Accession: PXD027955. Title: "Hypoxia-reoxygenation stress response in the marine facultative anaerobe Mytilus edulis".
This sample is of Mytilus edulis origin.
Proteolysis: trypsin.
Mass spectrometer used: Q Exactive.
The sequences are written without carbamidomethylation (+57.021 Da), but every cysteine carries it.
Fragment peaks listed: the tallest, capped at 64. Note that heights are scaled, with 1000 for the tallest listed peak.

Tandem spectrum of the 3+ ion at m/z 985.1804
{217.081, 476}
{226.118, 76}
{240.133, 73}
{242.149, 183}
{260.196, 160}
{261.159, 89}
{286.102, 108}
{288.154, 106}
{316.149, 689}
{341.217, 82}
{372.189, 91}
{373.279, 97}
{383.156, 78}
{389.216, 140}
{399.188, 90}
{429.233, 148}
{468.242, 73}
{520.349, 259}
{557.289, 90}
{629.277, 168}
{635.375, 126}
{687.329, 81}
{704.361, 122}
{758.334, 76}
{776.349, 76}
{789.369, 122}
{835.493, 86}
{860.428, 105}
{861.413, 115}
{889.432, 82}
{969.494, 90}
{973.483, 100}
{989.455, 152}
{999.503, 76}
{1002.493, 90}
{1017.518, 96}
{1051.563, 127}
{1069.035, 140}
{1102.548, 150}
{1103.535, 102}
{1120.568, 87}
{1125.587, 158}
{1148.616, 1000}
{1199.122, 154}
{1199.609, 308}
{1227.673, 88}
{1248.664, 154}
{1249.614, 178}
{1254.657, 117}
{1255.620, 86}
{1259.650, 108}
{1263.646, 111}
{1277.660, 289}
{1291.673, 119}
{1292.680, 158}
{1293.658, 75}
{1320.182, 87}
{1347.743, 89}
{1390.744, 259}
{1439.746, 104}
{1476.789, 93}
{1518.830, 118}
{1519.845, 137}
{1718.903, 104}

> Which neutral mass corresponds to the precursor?
It is 2952.519 Da, since (m/z − 1.00728) × 3 gives that value.

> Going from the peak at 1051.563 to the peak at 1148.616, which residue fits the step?
Between the peaks lies a gap of 97.053, matching proline (P), for which the residue mass is 97.053.

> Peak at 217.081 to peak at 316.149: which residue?
The peaks are 99.068 apart, matching valine (V) with residue mass 99.068.

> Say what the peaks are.
b2 217.081, internal-LQ 242.149, y2 260.196, internal-FL 261.159, a3 288.154, b3 316.149, internal-VLQ 341.217, y3 373.279, internal-LQF 389.216, b4 429.233, y4 520.349, b5 557.289, internal-PSESID 629.277, y5 635.375, b6-NH3 687.329, b6 704.361, y7 835.493, b9-H2O 999.503, b9 1017.518, y9 1051.563, y19 2+ 1069.035, b20 2+ 1103.535, y20 2+ 1125.587, y10 1148.616, y21 2+ 1199.122, y11-H2O 1259.650, y11 1277.660, y12 1390.744, y13 1518.830, y13 iso1 1519.845, y15 1718.903

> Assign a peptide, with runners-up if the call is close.
TDVLQFLAESMAEKLEPSESIDFLLK (confidence 0.90)

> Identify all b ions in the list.
b2, b3, b4, b5, b6, b9 and b20.